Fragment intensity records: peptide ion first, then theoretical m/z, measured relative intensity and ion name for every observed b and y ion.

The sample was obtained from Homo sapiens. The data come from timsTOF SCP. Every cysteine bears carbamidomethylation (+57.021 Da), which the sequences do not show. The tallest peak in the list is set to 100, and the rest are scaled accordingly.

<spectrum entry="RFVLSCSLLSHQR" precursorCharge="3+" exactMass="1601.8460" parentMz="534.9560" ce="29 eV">
<mass>377.222 302.184 425.716 403.245 440.236 516.329 527.268 963.508 850.424 763.392 640.353 753.437</mass>
<int>100 93 91 70 67 61 57 53 52 51 44 36</int>
<annotation>"y6 2+" "b5 2+" "b7 2+" "b3" "y3" "b4" "y4" "b8" "b7" "b6" "y5" "y6"</annotation>
</spectrum>

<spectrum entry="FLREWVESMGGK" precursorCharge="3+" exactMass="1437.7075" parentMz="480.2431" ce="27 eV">
<mass>608.271 479.228 732.383 417.261 546.303 392.196 646.808 354.173 366.695 416.229 261.156 589.785 707.339 261.160 589.787 646.327 831.451</mass>
<int>100 61 46 35 32 29 26 26 24 24 23 21 21 19 18 17 13</int>
<annotation>"y6" "y5" "b5" "b3" "b4" "y4" "b11 2+" "y7 2+" "b5 2+" "b6 2+" "y3" "y10 2+" "y7" "b2" "b9 2+" "y11 2+" "b6"</annotation>
</spectrum>

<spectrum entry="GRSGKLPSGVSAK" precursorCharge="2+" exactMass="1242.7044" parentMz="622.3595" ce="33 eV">
<mass>305.182 645.357 404.250 461.272 486.278 1026.569 758.441 301.162 599.362 939.537 943.557 840.469 548.304</mass>
<int>100 98 87 82 77 65 62 50 50 50 43 31 14</int>
<annotation>"y3" "y7" "y4" "y5" "b5" "b11" "y8" "b3" "b6" "b10" "y10" "b9" "y6"</annotation>
</spectrum>

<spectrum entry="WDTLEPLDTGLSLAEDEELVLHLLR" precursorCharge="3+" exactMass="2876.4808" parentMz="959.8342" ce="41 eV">
<mass>954.525 516.245 432.295 302.114 1117.107 645.288 1236.695 683.372 750.498 403.161 1288.695 1181.629 651.430 970.452 401.287</mass>
<int>100 82 80 80 74 60 60 59 49 48 45 39 33 31 27</int>
<annotation>"y17 2+" "b4" "y7 2+" "b2" "y20 2+" "b5" "y10" "y11 2+" "y6" "b3" "y23 2+" "y21 2+" "y5" "b8" "y3"</annotation>
</spectrum>

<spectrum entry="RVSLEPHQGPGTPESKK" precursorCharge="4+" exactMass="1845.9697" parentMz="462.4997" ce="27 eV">
<mass>474.257 502.767 450.743 746.404 579.804 362.240 588.335 456.293 585.336 682.388 491.282</mass>
<int>100 99 91 68 64 58 58 58 52 39 28</int>
<annotation>"b8 2+" "b9 2+" "y9 2+" "y7" "b11 2+" "y3" "y5" "b4" "b5" "b6" "y4"</annotation>
</spectrum>

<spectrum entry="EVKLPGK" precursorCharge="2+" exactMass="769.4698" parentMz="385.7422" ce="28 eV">
<mass>542.366 301.187 470.297 414.271 624.372 357.213 641.434</mass>
<int>100 98 83 69 52 48 42</int>
<annotation>"y5" "y3" "b4" "y4" "b6" "b3" "y6"</annotation>
</spectrum>

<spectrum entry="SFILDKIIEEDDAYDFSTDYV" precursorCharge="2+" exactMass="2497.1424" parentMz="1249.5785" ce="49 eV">
<mass>348.192 461.276 396.177 576.303 235.108 1080.452 817.482 1009.415 930.566 846.352 584.256 731.325 1310.506 497.224 704.398 1568.591 1059.609 1303.678</mass>
<int>100 83 81 81 70 66 62 58 58 54 42 42 41 37 34 34 30 30</int>
<annotation>"b3" "b4" "y3" "b5" "b2" "y9" "b7" "y8" "b8" "y7" "y5" "y6" "y11" "y4" "b6" "y13" "b9" "b11"</annotation>
</spectrum>

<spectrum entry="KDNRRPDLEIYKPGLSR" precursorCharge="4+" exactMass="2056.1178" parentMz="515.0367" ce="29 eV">
<mass>700.868 375.235 657.404 441.731 562.794 619.336 432.257 529.309 265.158</mass>
<int>100 79 78 76 75 63 59 42 41</int>
<annotation>"b11 2+" "y3" "y6" "b7 2+" "b9 2+" "b10 2+" "y4" "y5" "y5 2+"</annotation>
</spectrum>

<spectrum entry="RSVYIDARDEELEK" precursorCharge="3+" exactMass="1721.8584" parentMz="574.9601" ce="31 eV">
<mass>495.249 734.383 506.272 788.884 783.886 805.420 647.325 538.778 603.299 343.209 276.155 724.362 389.239 619.356 244.140 667.820 518.282 762.352</mass>
<int>100 56 51 41 40 39 34 33 32 32 32 30 30 29 28 28 12 7</int>
<annotation>"y8 2+" "b6" "b4" "b13 2+" "y13 2+" "b7" "y5" "b9 2+" "b10 2+" "b3" "y2" "b12 2+" "y3" "b5" "b2" "b11 2+" "y4" "y6"</annotation>
</spectrum>

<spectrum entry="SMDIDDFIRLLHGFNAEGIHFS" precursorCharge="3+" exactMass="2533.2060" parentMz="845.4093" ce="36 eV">
<mass>987.973 728.866 689.325 334.107 830.911 390.177 1044.519 1016.483 677.245 1078.495 560.283 760.362 874.405 1215.554 1021.474 608.281</mass>
<int>100 94 93 92 78 77 73 62 59 58 48 35 31 25 24 16</int>
<annotation>"b17 2+" "b12 2+" "y6" "b3" "b14 2+" "y3" "y18 2+" "b18 2+" "b6" "y10" "y5" "y7" "y8" "y11" "y9" "y11 2+"</annotation>
</spectrum>

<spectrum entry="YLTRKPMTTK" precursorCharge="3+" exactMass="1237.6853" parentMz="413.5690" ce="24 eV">
<mass>481.776 538.318 705.396 431.252 349.208 277.155 480.249 289.154 577.301 662.398 378.202</mass>
<int>100 88 60 57 55 41 40 34 24 18 17</int>
<annotation>"y8 2+" "y9 2+" "y6" "y7 2+" "y3" "b2" "y4" "y5 2+" "y5" "b5" "b3"</annotation>
</spectrum>